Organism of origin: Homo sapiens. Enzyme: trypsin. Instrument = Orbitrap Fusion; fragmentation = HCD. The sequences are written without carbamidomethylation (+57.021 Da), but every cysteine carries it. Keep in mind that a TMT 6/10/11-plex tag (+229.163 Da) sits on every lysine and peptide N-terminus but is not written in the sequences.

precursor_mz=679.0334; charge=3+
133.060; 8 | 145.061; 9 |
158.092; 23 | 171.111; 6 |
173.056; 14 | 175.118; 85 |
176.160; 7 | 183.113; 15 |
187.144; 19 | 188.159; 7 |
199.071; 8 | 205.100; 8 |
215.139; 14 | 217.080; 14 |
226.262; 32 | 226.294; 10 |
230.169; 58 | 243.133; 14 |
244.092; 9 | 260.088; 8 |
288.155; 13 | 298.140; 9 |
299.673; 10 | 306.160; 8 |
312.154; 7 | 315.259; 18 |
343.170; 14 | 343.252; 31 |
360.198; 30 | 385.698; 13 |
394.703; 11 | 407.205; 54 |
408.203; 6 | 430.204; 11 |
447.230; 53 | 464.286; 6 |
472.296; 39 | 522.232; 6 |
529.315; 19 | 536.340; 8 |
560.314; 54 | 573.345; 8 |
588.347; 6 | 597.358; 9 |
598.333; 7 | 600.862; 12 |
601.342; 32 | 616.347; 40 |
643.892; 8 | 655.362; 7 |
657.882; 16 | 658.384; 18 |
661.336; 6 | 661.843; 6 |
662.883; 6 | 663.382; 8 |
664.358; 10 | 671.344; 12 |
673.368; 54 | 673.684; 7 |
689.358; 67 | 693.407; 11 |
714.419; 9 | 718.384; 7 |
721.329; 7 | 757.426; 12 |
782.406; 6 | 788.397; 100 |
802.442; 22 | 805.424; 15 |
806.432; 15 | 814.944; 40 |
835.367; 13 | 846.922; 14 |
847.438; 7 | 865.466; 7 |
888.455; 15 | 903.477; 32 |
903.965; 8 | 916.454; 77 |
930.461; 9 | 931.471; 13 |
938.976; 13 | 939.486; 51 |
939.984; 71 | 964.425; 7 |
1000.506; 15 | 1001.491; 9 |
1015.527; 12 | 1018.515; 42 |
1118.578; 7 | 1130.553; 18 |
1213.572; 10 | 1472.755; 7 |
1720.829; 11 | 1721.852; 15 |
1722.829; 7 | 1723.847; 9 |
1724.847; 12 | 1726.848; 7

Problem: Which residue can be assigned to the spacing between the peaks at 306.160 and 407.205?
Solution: The spacing comes out at 101.045. That corresponds to threonine (T), residue mass 101.048.

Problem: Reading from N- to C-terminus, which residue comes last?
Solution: It is arginine (R).

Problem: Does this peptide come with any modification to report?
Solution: No, none to report.

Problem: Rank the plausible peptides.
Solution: LEEIKENAQDTMR (confidence 99%)

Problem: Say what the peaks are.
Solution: {"158.092": "y1-NH3", "175.118": "y1", "230.169": "tag ion", "306.160": "y2", "315.259": "a1", "343.252": "b1", "407.205": "y3", "472.296": "b2", "522.232": "y4", "536.340": "b5^2+", "573.345": "a3", "600.862": "b6^2+", "601.342": "b3", "657.882": "b7^2+", "658.384": "b7^2+ M+1", "661.336": "y9^2+", "661.843": "y9^2+ M+1", "673.368": "precursor-NH3^3+", "693.407": "b8^2+", "714.419": "b4", "721.329": "y6", "757.426": "b9^2+", "782.406": "y11^2+", "806.432": "b10-NH3^2+", "814.944": "b10^2+", "835.367": "y7", "846.922": "y12^2+", "865.466": "b11^2+", "964.425": "y8"}

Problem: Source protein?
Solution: Torsin-1A-interacting protein 2 (TOR1AIP2, Q8NFQ8), residues 196 to 208.

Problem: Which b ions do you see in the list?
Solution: b1, b2, b3, b4, b5, b6, b7, b8, b9, b10 and b11.

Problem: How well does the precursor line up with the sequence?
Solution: The m/z should be 679.0347 in theory, so the error is -1.8 ppm.